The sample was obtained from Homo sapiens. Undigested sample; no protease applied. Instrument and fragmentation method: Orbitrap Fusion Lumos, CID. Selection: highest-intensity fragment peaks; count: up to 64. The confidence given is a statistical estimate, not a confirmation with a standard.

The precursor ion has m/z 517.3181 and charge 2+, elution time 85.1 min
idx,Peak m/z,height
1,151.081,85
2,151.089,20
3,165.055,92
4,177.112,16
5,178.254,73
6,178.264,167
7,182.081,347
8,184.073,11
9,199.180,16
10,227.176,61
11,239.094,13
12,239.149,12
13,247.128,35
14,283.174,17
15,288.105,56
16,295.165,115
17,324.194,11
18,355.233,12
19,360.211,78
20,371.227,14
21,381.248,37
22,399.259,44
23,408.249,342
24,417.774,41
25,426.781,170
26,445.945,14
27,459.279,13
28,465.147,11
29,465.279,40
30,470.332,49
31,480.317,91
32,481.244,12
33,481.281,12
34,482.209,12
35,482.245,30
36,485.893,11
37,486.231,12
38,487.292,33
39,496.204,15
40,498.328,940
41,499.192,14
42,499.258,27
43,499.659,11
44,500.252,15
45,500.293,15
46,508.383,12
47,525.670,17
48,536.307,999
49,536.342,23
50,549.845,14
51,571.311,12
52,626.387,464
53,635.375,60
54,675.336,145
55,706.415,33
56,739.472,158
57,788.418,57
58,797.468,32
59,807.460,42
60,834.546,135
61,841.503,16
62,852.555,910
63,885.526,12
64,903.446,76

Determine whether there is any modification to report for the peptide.
The answer is no.

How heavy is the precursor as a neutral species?
A neutral mass of 1032.622 Da follows from (m/z − 1.00728) × 2.

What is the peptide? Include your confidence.
LLTAVQLLY
Confidence in the match: 0.99
Next best: -

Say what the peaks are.
182.08 [y1]; 199.18 [a2]; 227.18 [b2]; 295.17 [y2]; 355.23 [internal QLL]; 381.25 [b4-H2O]; 399.26 [b4]; 408.25 [y3]; 470.33 [a5]; 480.32 [b5-H2O]; 498.33 [b5]; 536.31 [y4]; 626.39 [b6]; 635.38 [y5]; 706.42 [y6]; 739.47 [b7]; 807.46 [y7]; 834.55 [b8-H2O]; 852.56 [b8]